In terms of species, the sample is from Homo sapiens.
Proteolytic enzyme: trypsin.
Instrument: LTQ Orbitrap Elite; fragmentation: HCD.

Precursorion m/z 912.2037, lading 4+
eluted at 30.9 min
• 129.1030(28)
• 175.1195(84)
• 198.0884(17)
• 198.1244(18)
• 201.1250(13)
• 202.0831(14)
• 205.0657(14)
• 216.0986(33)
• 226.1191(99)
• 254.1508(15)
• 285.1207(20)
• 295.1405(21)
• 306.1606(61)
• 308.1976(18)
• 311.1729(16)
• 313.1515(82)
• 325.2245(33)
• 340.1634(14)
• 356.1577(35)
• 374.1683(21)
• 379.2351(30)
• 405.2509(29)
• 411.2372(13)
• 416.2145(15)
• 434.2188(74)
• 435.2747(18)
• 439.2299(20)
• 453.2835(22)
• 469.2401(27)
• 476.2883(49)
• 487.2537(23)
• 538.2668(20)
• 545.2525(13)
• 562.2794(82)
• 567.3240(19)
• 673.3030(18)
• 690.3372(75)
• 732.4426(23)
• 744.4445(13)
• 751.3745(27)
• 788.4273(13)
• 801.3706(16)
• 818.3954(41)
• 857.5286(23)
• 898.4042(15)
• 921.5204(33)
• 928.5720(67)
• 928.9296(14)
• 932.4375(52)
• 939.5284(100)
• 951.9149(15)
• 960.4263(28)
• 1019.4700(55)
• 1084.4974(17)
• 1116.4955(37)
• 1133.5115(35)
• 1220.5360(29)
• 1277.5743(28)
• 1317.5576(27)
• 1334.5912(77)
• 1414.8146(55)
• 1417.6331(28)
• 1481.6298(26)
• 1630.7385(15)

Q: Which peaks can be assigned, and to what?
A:
y_1 175.1195
SQ-H2O internal 198.0884
QP-CO internal 198.1244
b_2 201.1250
SN internal 202.0831
M[Oxidation]G internal 205.0657
SQ internal 216.0986
QP internal 226.1191
PQS-H2O internal 295.1405
y_2 306.1606
PPL internal 308.1976
b_3-H2O 311.1729
PQS internal 313.1515
PVK internal 325.2245
PQGG internal 340.1634
SQSA internal 374.1683
PPLA internal 379.2351
PPPL internal 405.2509
b_4 416.2145
y_3 434.2188
PQGGV internal 439.2299
PVKQ internal 453.2835
b_5-H2O 469.2401
PPPLA internal 476.2883
b_5 487.2537
PQSPQ internal 538.2668
y_4-NH3 545.2525
y_4 562.2794
b_11++ 567.3240
y_5-NH3 673.3030
y_5 690.3372
y_6-NH3 801.3706
y_6 818.3954
b_9-H2O 921.5204
y_7 932.4375
b_9 939.5284
y_18-NH3++ 951.9149
y_18++ 960.4263
y_8 1019.4700
y_21-CH4SO++ 1084.4974
y_21++ 1116.4955
y_9 1133.5115
y_10 1220.5360
y_11 1277.5743
y_12-NH3 1317.5576
y_12 1334.5912
b_14 1414.8146
y_13-CH4SO 1417.6331
y_13 1481.6298
y_16-CH4SO 1630.7385

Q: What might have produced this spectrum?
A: ISQSAPVKQPPPLAPQSPQGGVM[Oxidation]GGSNSNQQQQMR
Probability: 0.99

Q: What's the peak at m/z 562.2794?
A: m/z 562.2794 = y_4; the last 4 residues (QQMR), charge 1+.

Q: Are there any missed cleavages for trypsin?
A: 1 missed: after K8.

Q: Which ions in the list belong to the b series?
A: b2, b4, b5, b9, b11 and b14.

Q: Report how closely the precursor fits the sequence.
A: Theory gives m/z 912.2020; the error is then +1.9 ppm.